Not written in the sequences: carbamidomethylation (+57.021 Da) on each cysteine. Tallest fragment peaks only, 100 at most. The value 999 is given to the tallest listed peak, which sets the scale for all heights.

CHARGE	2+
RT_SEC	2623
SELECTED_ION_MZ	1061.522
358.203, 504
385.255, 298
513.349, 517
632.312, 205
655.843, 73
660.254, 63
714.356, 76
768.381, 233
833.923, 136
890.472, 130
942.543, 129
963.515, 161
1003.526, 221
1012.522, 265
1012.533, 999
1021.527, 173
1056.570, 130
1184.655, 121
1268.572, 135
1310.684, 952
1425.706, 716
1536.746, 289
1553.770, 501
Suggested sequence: MILIQDGS(+79.97)QNTNVDKPLR (0.98)
Modifications: phosphorylation on S8 | Explained intensity: 67% | Bonds covered: 5 of 17 | From protein: Far upstream element-binding protein 2 (KHSRP, Q92945) | Position in protein: 267-284 | Observed mass: 2121.029 Da | Residues whose order the peaks leave open: M1-S8, T11-D14, P16-R18
Interpreted peaks:
385.255 → y(3)
513.349 → y(4)
942.543 → y(8)
1056.570 → y(9)
1184.655 → y(10)
1310.684 → y(12)-H3PO4
655.843 → y(12)-H3PO4^2+
1425.706 → y(13)-H3PO4
1553.770 → y(14)-H3PO4
833.923 → y(15)-H3PO4^2+
890.472 → y(16)-H3PO4^2+
1012.533 → prec-H3PO4^2+

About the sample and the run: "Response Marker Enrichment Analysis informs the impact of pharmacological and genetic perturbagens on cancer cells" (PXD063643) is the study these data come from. Derived from Homo sapiens. Experimental condition: strain: HL-60; material: acute myeloid leukaemia cell line cells; health: acute myeloid leukaemia; treatment: cytarabine; dose: 2 µM; time: 6 h; extract: phosphopeptide enrichment (TiO2). Protease used: trypsin. Instrument for these spectra: Q Exactive.